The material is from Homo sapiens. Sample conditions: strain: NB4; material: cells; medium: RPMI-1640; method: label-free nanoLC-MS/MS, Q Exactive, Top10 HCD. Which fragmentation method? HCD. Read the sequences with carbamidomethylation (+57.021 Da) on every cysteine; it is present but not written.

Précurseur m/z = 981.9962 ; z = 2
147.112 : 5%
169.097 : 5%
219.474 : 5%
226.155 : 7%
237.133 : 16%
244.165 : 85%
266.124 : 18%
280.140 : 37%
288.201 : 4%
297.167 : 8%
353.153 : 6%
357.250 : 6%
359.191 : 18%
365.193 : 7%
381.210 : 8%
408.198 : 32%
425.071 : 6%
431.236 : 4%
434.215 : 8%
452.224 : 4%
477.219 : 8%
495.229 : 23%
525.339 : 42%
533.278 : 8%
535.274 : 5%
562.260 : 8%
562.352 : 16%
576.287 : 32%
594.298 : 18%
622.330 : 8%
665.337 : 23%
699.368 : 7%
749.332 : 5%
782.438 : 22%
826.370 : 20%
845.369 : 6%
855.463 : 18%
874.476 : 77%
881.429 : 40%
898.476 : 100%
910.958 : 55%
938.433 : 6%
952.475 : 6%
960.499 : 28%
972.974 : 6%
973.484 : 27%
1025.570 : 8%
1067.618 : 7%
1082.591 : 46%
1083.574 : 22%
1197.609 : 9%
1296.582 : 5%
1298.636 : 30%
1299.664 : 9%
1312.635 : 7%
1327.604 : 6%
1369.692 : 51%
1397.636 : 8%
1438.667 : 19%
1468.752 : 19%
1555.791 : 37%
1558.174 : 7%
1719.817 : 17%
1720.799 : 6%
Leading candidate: (carb)-VHQSVATDGPSSTQPALPK 99%
Modified residues: carbamylation on the N-terminus
Chemical formula: C83H135N25O30
Precursor mass error: -1.4 ppm
Explained intensity: 55%
Bonds covered: 13 of 18
Protein match: NADH dehydrogenase [ubiquinone] iron-sulfur protein 7, mitochondrial (NDUFS7, O75251)
Residues: 30-48
Precursor neutral mass: 1961.978 Da
Residues the ladder does not order: P10-Q14, P15-A16
Peaks accounted for:
* 244.17 = y2
* 910.96 = y18++
* 1369.69 = y14
* 1082.59 = y11
* 525.34 = y5
* 1555.79 = y16
* 280.14 = b2
* 576.29 = b5-H2O
* 408.20 = b3
* 973.48 = precursor-NH3++
* 665.34 = b6
* 495.23 = b4
* 1468.75 = y15
* 1438.67 = b14
* 594.30 = b5
* 359.19 = SVAT internal
* 266.12 = HQ internal
* 1719.82 = b17
* 1197.61 = y12
* 477.22 = b4-H2O
* 533.28 = y11-NH3++
* 1025.57 = y10
* 226.16 = y2-H2O
* 357.25 = y3
* 353.15 = HQS internal
* 938.43 = b9
* 147.11 = y1
* 169.10 = PA internal
* 452.22 = HQSV internal